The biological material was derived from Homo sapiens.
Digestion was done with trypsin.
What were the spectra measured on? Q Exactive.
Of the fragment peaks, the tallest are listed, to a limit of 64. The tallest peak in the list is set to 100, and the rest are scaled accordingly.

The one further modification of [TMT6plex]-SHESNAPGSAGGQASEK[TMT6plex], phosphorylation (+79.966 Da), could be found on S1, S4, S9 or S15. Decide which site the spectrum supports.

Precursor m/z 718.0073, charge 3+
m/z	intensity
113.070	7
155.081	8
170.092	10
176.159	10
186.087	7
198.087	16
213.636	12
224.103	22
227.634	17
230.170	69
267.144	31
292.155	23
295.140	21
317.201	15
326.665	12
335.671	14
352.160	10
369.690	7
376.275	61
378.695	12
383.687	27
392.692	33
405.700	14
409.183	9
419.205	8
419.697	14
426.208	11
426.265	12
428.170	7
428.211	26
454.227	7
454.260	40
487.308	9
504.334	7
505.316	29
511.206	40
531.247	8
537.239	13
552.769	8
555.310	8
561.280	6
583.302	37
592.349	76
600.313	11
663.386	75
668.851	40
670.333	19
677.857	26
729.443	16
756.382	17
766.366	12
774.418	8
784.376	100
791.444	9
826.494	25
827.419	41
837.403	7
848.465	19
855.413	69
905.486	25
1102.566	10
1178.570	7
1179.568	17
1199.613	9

The fragment evidence, b5²⁺ at 392.692, b5 at 784.376 and b6 at 855.413, agrees with S9 but not with S4. Agreement with y3 at 592.349, y4 at 663.386 and y7 at 905.486 is found for S9 but not for S15. b2 at 454.260, b5 at 784.376 and b6 at 855.413 can be matched with the modification on S9, but not with it on S1. S9 bears the modification, and the peptide is [TMT6plex]-SHESNAPGS[Phospho]AGGQASEK[TMT6plex].

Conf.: 99%
Marked peaks:
internal-PG: 155.08
internal-NA: 186.09
b2²⁺: 227.63
intact tag: 230.17
b3²⁺: 292.16
b1: 317.20
b4-H2O²⁺: 326.67
b4²⁺: 335.67
y1: 376.28
b5-H2O²⁺: 383.69
b5²⁺: 392.69
b6-H2O²⁺: 419.21
b6-NH3²⁺: 419.70
a2: 426.27
b6²⁺: 428.21
b2: 454.26
y2-H2O: 487.31
y2: 505.32
a3: 555.31
b3: 583.30
y3: 592.35
y11-H3PO4²⁺: 600.31
y4: 663.39
b4: 670.33
a5: 756.38
b5-H2O: 766.37
y5-NH3: 774.42
b5: 784.38
y5: 791.44
a6: 827.42
b6-H2O: 837.40
y6: 848.47
b6: 855.41
y7: 905.49
y10-H3PO4: 1102.57
y11-H3PO4: 1199.61